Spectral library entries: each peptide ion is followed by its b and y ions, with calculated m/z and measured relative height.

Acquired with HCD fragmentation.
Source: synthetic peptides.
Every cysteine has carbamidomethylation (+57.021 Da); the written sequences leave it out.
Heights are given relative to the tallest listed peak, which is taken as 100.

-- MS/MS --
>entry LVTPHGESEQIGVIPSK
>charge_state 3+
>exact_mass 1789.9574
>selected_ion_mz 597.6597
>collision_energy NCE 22
(213.160 27) b2
(234.145 1) y2
(314.207 4) b3
(331.198 30) y3
(357.231 10) y7^2
(421.261 6) y8^2
(444.282 12) y4
(475.733 4) b9^2
(539.762 47) b10^2
(543.350 9) y5
(548.319 1) b5
(596.304 26) b11^2
(600.372 100) y6
(624.815 13) b12^2
(674.349 10) b13^2
(690.859 19) y13^2
(713.456 27) y7
(730.891 7) b14^2
(734.383 2) b7
(739.386 11) y14^2
(789.910 74) y15^2
(821.415 2) b8
(839.444 9) y16^2
(841.514 4) y8
(950.458 8) b9
(1078.516 26) b10
(1248.622 2) b12

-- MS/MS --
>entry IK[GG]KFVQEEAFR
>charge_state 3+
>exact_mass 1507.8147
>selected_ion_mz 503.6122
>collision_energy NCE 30
(175.119 18) y1
(316.200 3) b4^2
(322.187 16) y2
(356.229 8) b2
(365.734 8) b5^2
(390.188 4) y6^2
(393.224 44) y3
(429.763 7) b6^2
(439.722 2) y7^2
(484.324 4) b3
(494.285 5) b7^2
(522.267 64) y4
(558.806 2) b8^2
(577.304 47) y9^2
(594.325 3) b9^2
(631.393 12) b4
(651.310 100) y5
(698.373 68) y10^2
(730.461 12) b5
(779.368 48) y6
(858.520 2) b6
(878.437 13) y7
(1025.505 21) y8
(1153.600 4) y9

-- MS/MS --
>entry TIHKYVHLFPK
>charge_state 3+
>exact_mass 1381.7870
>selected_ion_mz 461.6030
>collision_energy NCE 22
(147.113 2) y1
(215.139 11) b2
(244.166 8) y2
(321.192 6) y5^2
(352.198 6) b3
(391.234 5) y3
(440.245 8) b7^2
(452.258 3) y7^2
(496.787 3) b8^2
(504.318 6) y4
(516.305 10) y8^2
(570.322 10) b9^2
(584.835 100) y9^2
(618.848 5) b10^2
(641.377 5) y5
(903.509 5) y7

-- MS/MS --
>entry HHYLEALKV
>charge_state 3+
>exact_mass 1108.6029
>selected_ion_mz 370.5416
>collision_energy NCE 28
(118.086 14) y1
(138.066 3) b2^2
(215.655 1) y4^2
(219.598 6) b3^2
(246.181 51) y2
(275.125 100) b2
(340.661 13) b5^2
(359.265 13) y3
(376.180 5) b6^2
(430.302 19) y4
(438.188 82) b3
(496.769 2) b8^2
(551.273 17) b4
(559.345 22) y5
(672.429 3) y6
(680.315 12) b5
(751.352 18) b6
(864.436 3) b7

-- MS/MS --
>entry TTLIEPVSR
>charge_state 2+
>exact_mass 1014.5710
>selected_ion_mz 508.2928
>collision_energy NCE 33
(175.119 17) y1
(203.103 27) b2
(262.151 5) y2
(316.187 9) b3
(429.271 4) b4
(458.272 100) y4
(587.315 93) y5
(700.399 98) y6
(813.483 80) y7
(914.531 3) y8

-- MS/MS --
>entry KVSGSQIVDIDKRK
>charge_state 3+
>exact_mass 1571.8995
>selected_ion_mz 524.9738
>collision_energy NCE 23
(216.158 19) y3^2
(228.171 9) b2
(330.214 16) y5^2
(350.703 3) b7^2
(387.727 3) y6^2
(431.309 3) y3
(437.261 9) y7^2
(546.336 6) y4
(587.315 9) b6
(629.859 6) y11^2
(659.420 3) y5
(673.375 100) y12^2
(700.399 9) b7
(713.904 6) b13^2
(722.910 97) y13^2
(774.447 12) y6
(873.515 6) y7
(914.494 6) b9
(1142.605 3) b11

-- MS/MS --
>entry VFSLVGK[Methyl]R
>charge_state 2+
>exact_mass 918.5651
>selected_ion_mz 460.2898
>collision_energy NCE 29
(175.119 12) y1
(247.144 20) b2
(293.705 4) y5^2
(317.230 2) y2
(334.176 9) b3
(337.221 21) y6^2
(374.251 17) y3
(410.756 53) y7^2
(447.260 2) b4
(473.319 22) y4
(586.404 13) y5
(673.436 100) y6
(820.504 23) y7

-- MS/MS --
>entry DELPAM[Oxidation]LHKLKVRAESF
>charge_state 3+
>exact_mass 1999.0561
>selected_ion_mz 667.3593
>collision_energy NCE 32
(166.086 8) y1
(245.077 61) b2
(253.118 2) y2
(358.161 5) b3
(539.324 2) y9^2
(607.854 3) y10^2
(664.396 3) y11^2
(696.389 2) b12^2
(708.367 4) y6
(737.914 4) y12^2
(773.432 10) y13^2
(774.440 2) b13^2
(821.958 100) y14^2
(836.462 5) y7
(878.501 14) y15^2
(949.547 6) y8
(1077.641 3) y9
(1214.700 3) y10

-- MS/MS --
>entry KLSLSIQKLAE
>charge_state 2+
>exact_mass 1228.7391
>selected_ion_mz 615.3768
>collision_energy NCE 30
(148.060 20) y1
(219.098 48) y2
(242.186 48) b2
(329.218 16) b3
(332.182 14) y3
(442.302 23) b4
(449.790 7) b8^2
(460.277 32) y4
(506.332 95) b9^2
(529.334 11) b5
(541.850 100) b10^2
(588.335 30) y5
(642.419 27) b6
(701.419 16) y6
(770.477 82) b7
(788.451 43) y7
(898.572 50) b8
(901.535 18) y8
(988.567 80) y9
(1011.656 23) b9
(1101.651 30) y10

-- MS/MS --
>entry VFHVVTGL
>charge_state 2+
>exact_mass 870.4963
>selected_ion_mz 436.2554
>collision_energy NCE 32
(132.102 46) y1
(189.123 42) y2
(247.144 1) b2
(290.171 7) y3
(384.203 100) b3
(483.271 48) b4
(582.340 12) b5
(683.388 3) b6
(740.409 5) b7
(772.435 2) y7

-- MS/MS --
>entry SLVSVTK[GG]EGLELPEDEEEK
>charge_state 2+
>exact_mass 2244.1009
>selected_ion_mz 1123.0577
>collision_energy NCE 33
(147.113 3) y1
(201.123 25) b2
(276.155 4) y2
(300.192 13) b3
(387.224 10) b4
(405.198 5) y3
(486.292 3) b5
(534.241 11) y4
(587.340 3) b6
(649.268 14) y5
(778.310 5) y6
(829.891 3) y13^2
(875.363 100) y7
(880.415 3) y14^2
(973.465 3) y16^2
(988.447 29) y8
(1015.542 2) b9
(1117.490 16) y9
(1128.626 2) b10
(1230.574 6) y10
(1257.668 3) b11
(1287.595 31) y11
(1370.753 2) b12
(1416.638 19) y12
(1658.776 5) y13
(1759.823 7) y14

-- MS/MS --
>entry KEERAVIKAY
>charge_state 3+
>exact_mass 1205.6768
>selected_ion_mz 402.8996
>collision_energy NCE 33
(182.081 100) y1
(253.118 30) y2
(258.145 2) b2
(357.201 7) b6^2
(381.213 13) y3
(413.743 7) b7^2
(475.277 10) y8^2
(477.790 5) b8^2
(494.297 5) y4
(513.309 8) b9^2
(539.798 23) y9^2
(543.289 2) b4
(614.326 3) b5
(713.394 13) b6
(826.478 57) b7

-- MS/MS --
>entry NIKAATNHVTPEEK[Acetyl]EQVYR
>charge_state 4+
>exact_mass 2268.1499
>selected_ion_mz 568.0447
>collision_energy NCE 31
(175.119 23) y1
(219.129 1) y3^2
(228.134 12) b2
(283.158 1) y4^2
(284.156 1) b8^3
(338.182 47) y2
(356.229 2) b3
(425.730 15) b8^2
(426.226 8) b12^3
(427.266 6) b4
(432.732 8) y6^2
(437.251 47) y3
(475.264 13) b9^2
(498.303 2) b5
(525.788 33) b10^2
(565.309 80) y4
(574.315 3) b11^2
(610.301 5) y9^2
(638.836 16) b12^2
(694.352 100) y5
(703.357 39) b13^2
(713.394 4) b7
(788.410 15) b14^2
(850.453 6) b8
(852.931 6) b15^2
(864.457 10) y6
(916.961 5) b16^2
(949.521 13) b9
(993.500 2) y7
(1050.569 32) b10
(1122.543 1) y8
(1405.707 1) b13